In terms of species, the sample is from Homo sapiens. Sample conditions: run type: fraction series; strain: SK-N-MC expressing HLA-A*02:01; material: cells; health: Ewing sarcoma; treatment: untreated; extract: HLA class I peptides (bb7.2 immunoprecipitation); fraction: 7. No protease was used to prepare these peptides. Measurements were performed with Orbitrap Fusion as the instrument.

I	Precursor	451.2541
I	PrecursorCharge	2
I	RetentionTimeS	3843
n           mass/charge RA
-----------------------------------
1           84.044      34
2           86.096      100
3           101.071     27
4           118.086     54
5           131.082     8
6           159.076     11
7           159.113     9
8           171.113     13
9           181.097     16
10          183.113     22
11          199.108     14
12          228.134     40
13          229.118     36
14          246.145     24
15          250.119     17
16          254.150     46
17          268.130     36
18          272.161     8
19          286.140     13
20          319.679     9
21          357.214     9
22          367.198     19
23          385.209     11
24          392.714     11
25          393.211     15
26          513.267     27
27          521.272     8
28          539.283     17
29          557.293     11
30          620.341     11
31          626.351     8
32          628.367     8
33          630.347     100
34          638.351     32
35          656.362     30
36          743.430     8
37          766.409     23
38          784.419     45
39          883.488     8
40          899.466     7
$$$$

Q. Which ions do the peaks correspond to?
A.
- 84.044: Imm-Q-NH3
- 86.096: Imm-L/I
- 101.071: Imm-Q
- 118.086: y1
- 131.082: a2
- 159.076: b2
- 171.113: int PT-CO
- 181.097: int PT-H2O
- 199.108: int PT
- 228.134: y2-H2O
- 229.118: y2-NH3
- 246.145: y2
- 254.150: b3-H2O
- 268.130: int PTS-H2O
- 272.161: b3
- 286.140: int PTS
- 385.209: int PTSV
- 513.267: int PTSVQ
- 539.283: b6-H2O
- 557.293: b6
- 628.367: a7
- 630.347: y6
- 638.351: b7-H2O
- 656.362: b7
- 743.430: y7
- 766.409: b8-H2O
- 784.419: b8

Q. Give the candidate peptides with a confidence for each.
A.
1) ASLPTSVQV: almost certain

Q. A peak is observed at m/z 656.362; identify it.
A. mz=656.362; ion=b7; description=the first 7 residues (ASLPTSV), charge 1+

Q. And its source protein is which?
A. Protein-lysine N-methyltransferase SMYD4 (SMYD4, Q8IYR2), residues 17 to 25.

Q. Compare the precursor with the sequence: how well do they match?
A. m/z (calc) = 451.2531; error = +2.2 ppm.

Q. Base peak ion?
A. The peak at m/z 86.096 is assigned to Imm-L/I, which represents the immonium ion of leucine or isoleucine.